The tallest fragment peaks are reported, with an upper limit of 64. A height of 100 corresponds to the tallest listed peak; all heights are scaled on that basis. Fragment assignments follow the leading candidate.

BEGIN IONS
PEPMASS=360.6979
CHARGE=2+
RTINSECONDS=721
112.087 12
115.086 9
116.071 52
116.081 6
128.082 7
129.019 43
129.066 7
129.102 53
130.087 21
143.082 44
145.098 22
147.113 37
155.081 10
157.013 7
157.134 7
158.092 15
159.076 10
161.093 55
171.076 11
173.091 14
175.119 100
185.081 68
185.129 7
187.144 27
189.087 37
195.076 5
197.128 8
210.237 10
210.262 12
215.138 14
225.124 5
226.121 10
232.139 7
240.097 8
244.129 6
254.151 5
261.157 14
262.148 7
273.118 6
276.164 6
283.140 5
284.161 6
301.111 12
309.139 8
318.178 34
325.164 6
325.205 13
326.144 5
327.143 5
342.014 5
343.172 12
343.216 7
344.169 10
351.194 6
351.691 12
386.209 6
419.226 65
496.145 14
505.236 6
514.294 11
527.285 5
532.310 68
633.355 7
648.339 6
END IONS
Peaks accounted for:
147.113,y1
261.157,y2
318.178,y3
419.226,y4
532.310,y5
633.355,y6
189.087,b2
129.102,y1-H2O
130.087,y1-NH3
244.129,y2-NH3
514.294,y5-H2O
171.076,b2-H2O
284.161,b3-H2O
161.093,a2
351.691,precursor-H2O++
273.118,TGN internal
Likeliest peptide: STLTGNK, 99%
PTMs: none | Chemical formula: C29H53N9O12 | Monoisotopic mass: 719.3814 Da | Precursor mass error: -0.2 ppm | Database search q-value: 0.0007 | From protein: Ribosome biogenesis protein WDR12 (WDR12, Q9GZL7) | Measured neutral mass: 719.381 Da | Order taken from the database: none

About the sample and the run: Origin (species): Homo sapiens. The digestion used trypsin. The instrument was LTQ Orbitrap, and the fragmentation method was HCD.